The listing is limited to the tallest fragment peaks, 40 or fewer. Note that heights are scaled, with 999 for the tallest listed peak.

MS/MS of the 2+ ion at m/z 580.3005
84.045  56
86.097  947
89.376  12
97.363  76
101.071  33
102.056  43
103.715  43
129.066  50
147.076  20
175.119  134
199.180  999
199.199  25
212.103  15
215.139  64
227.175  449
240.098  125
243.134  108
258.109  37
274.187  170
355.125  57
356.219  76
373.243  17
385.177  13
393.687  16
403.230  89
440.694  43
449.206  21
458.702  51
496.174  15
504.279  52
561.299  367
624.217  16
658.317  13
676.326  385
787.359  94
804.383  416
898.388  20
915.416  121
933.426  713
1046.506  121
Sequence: LLEQDGTEVR, 99%
Monoisotopic mass: 1158.5881 Da
Precursor mass error: -1.4 ppm
Intensity explained: 93%
Species: Paracoccus denitrificans
Precursor neutral mass: 1158.586 Da
Residues the ladder does not order: none
Interpreted peaks:
ion	m/z
E-H2O immonium	84.045
L/I immonium	86.097
Q immonium	101.071
E immonium	102.056
y_1	175.119
a_2	199.180
internal LE-CO	215.139
b_2	227.175
internal EQ-H2O	240.098
internal LE	243.134
internal EQ	258.109
y_2	274.187
b_3	356.219
y_7-H2O²⁺	393.687
y_3	403.230
y_8-NH3²⁺	458.702
y_4	504.279
y_5	561.299
y_6-H2O	658.317
y_6	676.326
y_7-NH3	787.359
y_7	804.383
y_8-H2O	915.416
y_8	933.426
y_9	1046.506

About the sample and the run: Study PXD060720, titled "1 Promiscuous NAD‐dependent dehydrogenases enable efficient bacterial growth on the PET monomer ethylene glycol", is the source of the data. Sample origin: Paracoccus denitrificans SD1. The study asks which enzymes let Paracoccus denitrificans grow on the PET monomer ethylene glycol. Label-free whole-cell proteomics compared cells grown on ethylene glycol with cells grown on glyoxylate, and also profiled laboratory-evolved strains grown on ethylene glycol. enzyme=trypsin. Fragmentation was carried out by HCD, with Orbitrap Exploris 480 as the instrument.